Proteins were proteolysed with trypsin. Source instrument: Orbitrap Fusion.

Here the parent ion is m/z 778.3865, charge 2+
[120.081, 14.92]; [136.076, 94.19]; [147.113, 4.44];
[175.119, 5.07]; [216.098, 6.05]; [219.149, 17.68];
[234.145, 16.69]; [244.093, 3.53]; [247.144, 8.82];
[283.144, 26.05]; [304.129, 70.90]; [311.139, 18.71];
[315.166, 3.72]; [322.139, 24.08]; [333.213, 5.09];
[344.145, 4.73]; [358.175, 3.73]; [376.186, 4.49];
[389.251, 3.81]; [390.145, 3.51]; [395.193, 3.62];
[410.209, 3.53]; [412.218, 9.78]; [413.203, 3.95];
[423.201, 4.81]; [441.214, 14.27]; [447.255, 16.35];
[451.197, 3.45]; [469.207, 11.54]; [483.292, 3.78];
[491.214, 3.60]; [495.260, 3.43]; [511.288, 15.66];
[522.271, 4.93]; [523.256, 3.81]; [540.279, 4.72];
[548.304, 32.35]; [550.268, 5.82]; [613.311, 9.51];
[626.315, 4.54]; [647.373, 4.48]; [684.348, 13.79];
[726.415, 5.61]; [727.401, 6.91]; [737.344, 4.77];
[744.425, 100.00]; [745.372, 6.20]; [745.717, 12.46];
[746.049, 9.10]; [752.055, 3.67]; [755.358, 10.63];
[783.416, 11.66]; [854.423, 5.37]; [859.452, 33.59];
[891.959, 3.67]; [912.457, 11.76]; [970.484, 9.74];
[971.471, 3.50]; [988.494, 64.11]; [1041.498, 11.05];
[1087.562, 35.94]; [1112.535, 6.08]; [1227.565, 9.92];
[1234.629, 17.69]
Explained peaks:
- 147.113: y(1) +K
- 234.145: y(2) +S
- 333.213: y(3) +V
- 447.255: y(4) +N
- 548.304: y(5) +T
- 647.373: y(6) +V
- 744.425: y(7) +P
- 859.452: y(8) +D
- 988.494: y(9) +E
- 1087.562: y(10) +V
- 1234.629: y(11) +F
- 322.139: b(3) +GTY
- 469.207: b(4) +F
- 726.415: y(7)-H2O
- 727.401: y(7)-NH3
- 970.484: y(9)-H2O
- 971.471: y(9)-NH3
- 304.129: b(3)-H2O
- 451.197: b(4)-H2O
- 550.268: b(5)-H2O
- 441.214: a(4)
- 216.098: internal TN
- 219.149: internal FV-CO
- 247.144: internal FV
- 283.144: internal YF-CO
- 311.139: internal YF
- 315.166: internal VTN
- 344.145: internal VED
- 358.175: internal FVE-H2O
- 376.186: internal FVE
- 410.209: internal YFV
- 412.218: internal PVTN
- 413.203: internal DPVT
- 491.214: internal FVED
- 511.288: internal PVTNV
- 120.081: imm F
- 136.076: imm Y
Top candidate: GTYFVEDPVTNVSK (near certain)
Modifications: none; Chemical formula: C70H106N16O24; Theoretical neutral mass: 1554.7566 Da; Precursor mass error: +1.2 ppm; Stretches of unproven order: G1-Y3